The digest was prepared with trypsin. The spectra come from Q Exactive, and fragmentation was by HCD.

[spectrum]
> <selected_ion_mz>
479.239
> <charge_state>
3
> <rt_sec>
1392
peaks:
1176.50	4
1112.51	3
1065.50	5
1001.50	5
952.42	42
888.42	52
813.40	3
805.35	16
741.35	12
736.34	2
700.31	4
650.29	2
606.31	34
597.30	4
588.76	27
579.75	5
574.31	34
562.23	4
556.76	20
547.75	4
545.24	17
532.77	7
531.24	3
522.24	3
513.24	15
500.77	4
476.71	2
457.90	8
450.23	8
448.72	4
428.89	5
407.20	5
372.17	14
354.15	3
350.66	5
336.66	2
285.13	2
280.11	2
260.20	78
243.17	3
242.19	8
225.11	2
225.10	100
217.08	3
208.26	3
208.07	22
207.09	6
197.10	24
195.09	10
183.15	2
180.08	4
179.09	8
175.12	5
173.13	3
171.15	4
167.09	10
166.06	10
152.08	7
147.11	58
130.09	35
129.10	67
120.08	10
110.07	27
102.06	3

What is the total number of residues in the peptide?
It contains 12 residues.

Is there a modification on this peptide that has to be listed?
Yes (oxidation on M8).

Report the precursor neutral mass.
From (m/z − 1.00728) × 3 we get 1434.695 Da.

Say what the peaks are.
147.11  y1
260.20  y2
532.77  y9++
606.31  y10++
450.23  y11+++
225.10  b2
372.17  b3
700.31  b6
350.66  b6++
813.40  b7
407.20  b7++
531.24  b9++
1176.50  b10
588.76  b10++
129.10  y1-H2O
130.09  y1-NH3
242.19  y2-H2O
243.17  y2-NH3
500.77  y9-CH4SO++
574.31  y10-CH4SO++
597.30  y10-H2O++
207.09  b2-H2O
354.15  b3-H2O
522.24  b9-H2O++
1112.51  b10-CH4SO
579.75  b10-H2O++
197.10  a2
457.90  parent-CH4SO+++
217.08  int. TD
285.13  int. HF
110.07  imm H
120.08  imm F

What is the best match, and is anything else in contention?
SHFGRDLM(ox)TDLK (near certain)